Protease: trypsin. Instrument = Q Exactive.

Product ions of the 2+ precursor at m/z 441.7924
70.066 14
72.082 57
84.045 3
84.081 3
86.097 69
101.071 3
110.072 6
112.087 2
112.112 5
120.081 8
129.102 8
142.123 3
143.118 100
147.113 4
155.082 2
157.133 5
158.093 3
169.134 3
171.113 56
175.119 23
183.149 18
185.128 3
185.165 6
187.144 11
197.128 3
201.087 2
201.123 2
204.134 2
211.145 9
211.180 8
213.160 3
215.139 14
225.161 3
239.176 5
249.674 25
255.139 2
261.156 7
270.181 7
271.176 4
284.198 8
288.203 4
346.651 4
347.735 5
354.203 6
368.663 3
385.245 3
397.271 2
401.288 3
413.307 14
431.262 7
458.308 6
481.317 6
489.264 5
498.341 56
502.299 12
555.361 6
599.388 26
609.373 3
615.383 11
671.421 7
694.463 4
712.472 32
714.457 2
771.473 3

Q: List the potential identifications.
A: AVLTPILR (near certain, 99%)

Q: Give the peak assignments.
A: {"175.12": "y1 +R", "288.20": "y2 +L", "401.29": "y3 +I", "498.34": "y4 +P", "249.67": "y4 2+", "599.39": "y5 +T", "712.47": "y6 +L", "171.11": "b2 +AV", "284.20": "b3 +L", "385.25": "b4 +T", "158.09": "y1-NH3", "271.18": "y2-NH3", "481.32": "y4-NH3", "694.46": "y6-H2O", "347.74": "y6-H2O 2+", "397.27": "y7-H2O 2+", "143.12": "a2", "183.15": "internal PI-CO", "185.17": "internal VL-CO", "187.14": "internal LT-CO", "197.13": "internal LT-H2O", "211.15": "internal PI", "213.16": "internal VL", "215.14": "internal LT", "70.07": "P immonium", "72.08": "V immonium", "86.10": "L/I immonium", "112.09": "R-NH3 immonium"}
Likely co-fragmented peptide: LGVLAGLGGK (2+), giving y1 147.11, y2 204.13, y3 261.16, b3 270.18, y5 431.26, y6 502.30, y7 615.38, y8 714.46, y9 771.47